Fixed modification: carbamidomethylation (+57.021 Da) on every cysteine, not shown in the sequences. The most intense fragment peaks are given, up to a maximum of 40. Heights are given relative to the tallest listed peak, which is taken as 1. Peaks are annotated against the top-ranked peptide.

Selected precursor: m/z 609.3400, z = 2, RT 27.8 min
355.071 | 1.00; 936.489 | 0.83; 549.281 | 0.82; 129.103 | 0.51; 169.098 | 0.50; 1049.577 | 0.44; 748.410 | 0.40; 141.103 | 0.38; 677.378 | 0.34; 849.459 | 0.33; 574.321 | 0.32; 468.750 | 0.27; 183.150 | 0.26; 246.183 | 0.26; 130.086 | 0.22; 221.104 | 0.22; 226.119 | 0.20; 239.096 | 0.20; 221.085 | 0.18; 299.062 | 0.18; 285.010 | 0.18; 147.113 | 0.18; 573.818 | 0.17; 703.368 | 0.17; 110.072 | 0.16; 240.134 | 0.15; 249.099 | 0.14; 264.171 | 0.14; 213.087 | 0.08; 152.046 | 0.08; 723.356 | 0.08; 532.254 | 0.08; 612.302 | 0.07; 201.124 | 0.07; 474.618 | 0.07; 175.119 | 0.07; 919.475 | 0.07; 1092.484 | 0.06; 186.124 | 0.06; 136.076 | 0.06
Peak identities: y1 +R at 175.119; y4 +PNY at 549.281; y5 +K at 677.378; y6 +A at 748.410; y7 +T at 849.459; y8 +S at 936.489; y8^2+ at 468.750; y9 +I at 1049.577; y10^2+ +P at 573.818; b2 +AP at 169.098; y4-NH3 at 532.254; b3-H2O at 264.171; a2 at 141.103; int(IS) at 201.124; imm Y at 136.076
Best candidate: APISTAKPNYR (fairly high, 90%)
Modified residues: none
Formula: C54H88N16O16
Precursor mass error: +7.4 ppm
Order not fixed by the main ion series: P8-Y10

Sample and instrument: Material from Homo sapiens was analysed. The fragments were produced by HCD.